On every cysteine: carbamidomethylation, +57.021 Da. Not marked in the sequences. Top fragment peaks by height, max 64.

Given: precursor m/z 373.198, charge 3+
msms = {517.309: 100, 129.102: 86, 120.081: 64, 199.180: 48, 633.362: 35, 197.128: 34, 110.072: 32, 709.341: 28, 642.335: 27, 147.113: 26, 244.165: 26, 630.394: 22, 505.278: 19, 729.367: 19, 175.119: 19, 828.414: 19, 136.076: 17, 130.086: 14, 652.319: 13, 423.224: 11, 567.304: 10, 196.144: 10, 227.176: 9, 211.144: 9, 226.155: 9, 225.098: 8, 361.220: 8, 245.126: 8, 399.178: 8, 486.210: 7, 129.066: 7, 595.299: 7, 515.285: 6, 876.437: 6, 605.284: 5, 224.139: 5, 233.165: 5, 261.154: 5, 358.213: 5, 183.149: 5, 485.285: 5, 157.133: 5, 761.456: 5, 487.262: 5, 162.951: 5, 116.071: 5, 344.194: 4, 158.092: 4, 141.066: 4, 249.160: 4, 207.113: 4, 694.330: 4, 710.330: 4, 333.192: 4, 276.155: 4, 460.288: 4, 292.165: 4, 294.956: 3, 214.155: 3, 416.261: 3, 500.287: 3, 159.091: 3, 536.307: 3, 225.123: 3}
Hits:
1. QLFSHGGFPK (firm)
Modifications: none; Elemental formula: C53H76N14O13; Theoretical neutral mass: 1116.5716 Da; Explained intensity: 45%; Bond coverage: 6 of 9; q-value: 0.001; Precursor neutral mass: 1116.572 Da
Annotated peaks: 129.102 = y1-H2O | 120.081 = immonium F | 110.072 = immonium H | 709.341 = b7-H2O | 642.335 = y6 | 147.113 = y1 | 244.165 = y2 | 505.278 = y5 | 729.367 = y7 | 130.086 = y1-NH3 | 652.319 = b6-H2O | 226.155 = y2-H2O | 361.220 = a3 | 399.178 = internal-HGGF | 595.299 = b5-H2O | 876.437 = y8 | 224.139 = b2-H2O | 710.330 = b7-NH3 | 214.155 = a2 | 225.123 = b2-NH3

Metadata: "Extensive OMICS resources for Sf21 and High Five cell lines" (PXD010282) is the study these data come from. Species in the dataset: Spodoptera frugiperda and Trichoplusia ni. Sample conditions: strain: Sf21; material: cells; extract: tryptic peptides, high pH reversed-phase prefractionated; method: MaxQuant Andromeda peak list, HCD FTMS. The digest was prepared with trypsin. Note that fragments of known charge are reported as if singly charged.